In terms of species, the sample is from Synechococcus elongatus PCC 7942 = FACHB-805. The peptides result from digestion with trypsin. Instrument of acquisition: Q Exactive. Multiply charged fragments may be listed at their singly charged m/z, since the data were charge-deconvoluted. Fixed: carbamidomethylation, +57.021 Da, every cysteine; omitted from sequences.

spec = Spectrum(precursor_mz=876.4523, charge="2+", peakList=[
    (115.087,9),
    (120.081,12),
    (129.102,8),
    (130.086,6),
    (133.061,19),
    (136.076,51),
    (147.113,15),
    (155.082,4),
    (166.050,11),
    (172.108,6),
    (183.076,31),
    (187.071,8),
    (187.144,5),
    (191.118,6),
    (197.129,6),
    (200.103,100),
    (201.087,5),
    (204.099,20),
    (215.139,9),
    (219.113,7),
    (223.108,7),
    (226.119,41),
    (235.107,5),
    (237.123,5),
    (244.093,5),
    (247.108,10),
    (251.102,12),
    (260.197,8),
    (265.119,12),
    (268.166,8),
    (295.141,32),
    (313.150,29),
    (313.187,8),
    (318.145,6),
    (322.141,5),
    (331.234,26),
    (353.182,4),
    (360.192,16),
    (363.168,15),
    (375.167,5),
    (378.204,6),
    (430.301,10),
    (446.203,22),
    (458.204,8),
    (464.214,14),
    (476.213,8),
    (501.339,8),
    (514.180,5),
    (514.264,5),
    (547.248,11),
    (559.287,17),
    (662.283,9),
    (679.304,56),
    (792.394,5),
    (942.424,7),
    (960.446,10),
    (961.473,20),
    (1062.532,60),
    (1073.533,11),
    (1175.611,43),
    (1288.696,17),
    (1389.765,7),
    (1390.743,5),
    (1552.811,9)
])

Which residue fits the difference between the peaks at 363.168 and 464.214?
The residue mass of threonine (T) is 101.048, which matches the gap of 101.046.

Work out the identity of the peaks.
y1 = 147.113, y2 = 260.197, y3 = 331.234, y4 = 430.301, y5 = 501.339, y10 = 1062.532, y11 = 1175.611, y12 = 1288.696, y14 = 1552.811, b2 = 200.103, b3 = 363.168, b4 = 464.214, y1-H2O = 129.102, y1-NH3 = 130.086, b2-NH3 = 183.076, b4-H2O = 446.203, b5-H2O = 559.287, a2 = 172.108, TL-CO internal = 187.144, TL-H2O internal = 197.129, TL internal = 215.139, YT-CO internal = 237.123, YT-H2O internal = 247.108, YT internal = 265.119, YTL-H2O internal = 360.192, YTL internal = 378.204, immonium Y = 136.076

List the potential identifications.
AQYTLLTDDETAVALK
Estimated confidence: high, 99%

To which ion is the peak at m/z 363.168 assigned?
Ion b3 is the peak at m/z 363.168: the first 3 residues (AQY), charge 1+.

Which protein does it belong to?
HNH nuclease domain-containing protein (Synpcc7942_2307, Q31KT2), residues 2 to 17.

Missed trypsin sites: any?
There are none.